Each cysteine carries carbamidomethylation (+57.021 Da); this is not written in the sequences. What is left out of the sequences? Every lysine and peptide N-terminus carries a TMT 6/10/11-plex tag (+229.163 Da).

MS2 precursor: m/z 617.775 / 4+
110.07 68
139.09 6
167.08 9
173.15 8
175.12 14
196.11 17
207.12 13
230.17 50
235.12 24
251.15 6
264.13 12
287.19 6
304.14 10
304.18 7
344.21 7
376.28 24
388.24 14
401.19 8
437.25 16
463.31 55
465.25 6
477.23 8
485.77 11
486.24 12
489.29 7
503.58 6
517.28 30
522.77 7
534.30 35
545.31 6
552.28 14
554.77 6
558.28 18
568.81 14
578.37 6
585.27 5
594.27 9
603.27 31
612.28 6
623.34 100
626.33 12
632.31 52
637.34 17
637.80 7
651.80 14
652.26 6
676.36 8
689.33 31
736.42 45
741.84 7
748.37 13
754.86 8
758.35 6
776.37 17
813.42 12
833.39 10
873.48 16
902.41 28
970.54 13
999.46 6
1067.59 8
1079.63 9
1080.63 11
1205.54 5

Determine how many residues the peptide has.
Its length is 18 residues.

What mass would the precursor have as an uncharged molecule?
2467.071 Da; that is (m/z − 1.00728) times 4.

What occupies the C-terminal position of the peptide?
It is lysine (K).

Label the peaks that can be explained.
623.34 y3; 110.07 H immonium; 463.31 y2; 632.31 b4; 230.17 tag ion; 736.42 y4; 534.30 y7++; 689.33 b5; 517.28 b3; 902.41 b8-H3PO4; 376.28 y1; 235.12 internal PH; 776.37 b6; 637.34 y9-H3PO4++; 437.25 y5++; 873.48 y5; 388.24 b2; 568.81 y8-H3PO4++; 970.54 y6; 748.37 a6; 207.12 internal PH-CO; 485.77 y6++; 833.39 b7; 1067.59 y7; 489.29 a3; 758.35 b6-H2O; 287.19 b1; 999.46 b9-H3PO4; 251.15 internal HL; 652.26 b11-H3PO4++

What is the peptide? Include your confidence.
GTEDGSGS[Phospho]PHS[Phospho]PPHLCSK
Reliability: secure, 99%